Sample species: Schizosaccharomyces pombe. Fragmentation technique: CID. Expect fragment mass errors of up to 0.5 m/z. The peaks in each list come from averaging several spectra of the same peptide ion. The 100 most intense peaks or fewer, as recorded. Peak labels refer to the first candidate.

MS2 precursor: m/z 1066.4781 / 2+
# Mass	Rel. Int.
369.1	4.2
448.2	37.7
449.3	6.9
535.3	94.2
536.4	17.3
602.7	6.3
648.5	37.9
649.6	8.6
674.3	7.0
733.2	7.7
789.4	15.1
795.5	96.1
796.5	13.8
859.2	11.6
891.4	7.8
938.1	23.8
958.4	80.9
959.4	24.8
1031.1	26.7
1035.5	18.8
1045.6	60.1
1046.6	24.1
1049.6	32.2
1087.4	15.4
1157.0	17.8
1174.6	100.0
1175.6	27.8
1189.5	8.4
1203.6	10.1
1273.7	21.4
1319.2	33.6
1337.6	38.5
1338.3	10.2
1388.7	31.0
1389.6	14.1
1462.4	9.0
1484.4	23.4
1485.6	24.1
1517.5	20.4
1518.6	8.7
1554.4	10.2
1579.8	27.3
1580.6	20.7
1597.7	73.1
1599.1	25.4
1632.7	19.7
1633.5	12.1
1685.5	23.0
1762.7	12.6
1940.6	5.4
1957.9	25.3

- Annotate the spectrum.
  y3: 448.2
y3 isotope: 449.3
y4: 535.3
y4 isotope: 536.4
y5: 648.5
y5 isotope: 649.6
y6: 795.5
y6 isotope: 796.5
b8: 859.2
y15++: 938.1
b9: 958.4
b9 isotope: 959.4
y17++: 1031.1
y8: 1045.6
y8 isotope: 1046.6
b10: 1087.4
y9: 1174.6
y9 isotope: 1175.6
y10: 1273.7
b12: 1337.6
y11: 1388.7
y11 isotope: 1389.6
b14-H2O: 1579.8
b14: 1597.7
y13: 1632.7
y13 isotope: 1633.5
b17: 1957.9

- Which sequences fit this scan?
  #1 AADLEDEDVESYFISC[Carbamidomethyl]LR (confidence 0.99)

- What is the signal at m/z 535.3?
  m/z: 535.3 | Ion: y4 | Description: the last 4 residues (SCLR), charge 1+

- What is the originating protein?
  U3 small nucleolar RNA-associated protein 20 (utp20, O60055), residues 35 to 52.

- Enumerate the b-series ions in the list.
  b8, b9, b10, b12, b14 and b17.